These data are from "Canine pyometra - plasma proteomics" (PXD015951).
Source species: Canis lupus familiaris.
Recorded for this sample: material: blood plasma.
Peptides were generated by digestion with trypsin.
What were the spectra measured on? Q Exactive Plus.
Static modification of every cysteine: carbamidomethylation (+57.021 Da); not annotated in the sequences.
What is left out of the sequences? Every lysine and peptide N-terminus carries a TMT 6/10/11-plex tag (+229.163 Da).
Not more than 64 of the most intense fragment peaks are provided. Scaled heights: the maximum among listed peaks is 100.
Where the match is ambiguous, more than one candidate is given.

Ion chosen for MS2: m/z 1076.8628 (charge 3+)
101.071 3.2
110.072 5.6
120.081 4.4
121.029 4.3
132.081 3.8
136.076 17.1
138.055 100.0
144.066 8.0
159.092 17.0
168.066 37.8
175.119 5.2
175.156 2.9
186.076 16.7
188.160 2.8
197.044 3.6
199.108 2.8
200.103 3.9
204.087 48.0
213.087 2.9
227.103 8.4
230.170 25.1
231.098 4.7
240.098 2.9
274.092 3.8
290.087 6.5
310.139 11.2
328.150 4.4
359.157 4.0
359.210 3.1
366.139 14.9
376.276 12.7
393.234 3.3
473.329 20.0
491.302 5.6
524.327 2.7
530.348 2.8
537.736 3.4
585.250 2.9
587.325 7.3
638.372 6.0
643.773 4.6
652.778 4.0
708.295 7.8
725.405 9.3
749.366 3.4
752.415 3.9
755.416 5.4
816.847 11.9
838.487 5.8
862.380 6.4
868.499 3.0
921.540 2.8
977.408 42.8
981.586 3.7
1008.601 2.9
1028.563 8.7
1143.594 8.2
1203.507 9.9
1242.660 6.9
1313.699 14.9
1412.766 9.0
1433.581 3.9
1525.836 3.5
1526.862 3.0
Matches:
- ELDCDDPETEQAALVAVDYINNHVLR 99%
Molecular formula: C135[13C]4H219N36[15N]O49S
Monoisotopic mass: 3227.5608 Da
Precursor error: +1.8 ppm
Intensity explained: 34%
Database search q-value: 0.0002
Protein match: Alpha-2-HS-glycoprotein (AHSG, A0A8C0P2U0)
Position in protein: 29-54
Organism: Canis lupus
Precursor neutral mass: 3227.567 Da
Residues whose order the peaks leave open: L2-D3, C4-D5, P7-E8, T9-E10, Q11-A13, Y19-I20, H23-L25
Fragment ions: b6+ at 977.408, whole tag at 230.170, imm(Y) at 136.076, y11+ at 1313.699, PET-H2O internal at 310.139, b8+ at 1203.507, y12+ at 1412.766, y8+ at 1028.563, y9+ at 1143.594, b3+ at 587.325, y10+ at 1242.660, b5+ at 862.380, y5+ at 638.372, imm(H) at 110.072, y1+ at 175.119, PET internal at 328.150, TEQ internal at 359.157, b10+ at 1433.581, y6+ at 752.415, y13+ at 1525.836, imm(Q) at 101.071, b1+ at 359.210, PETEQ internal at 585.250, y4+ at 524.327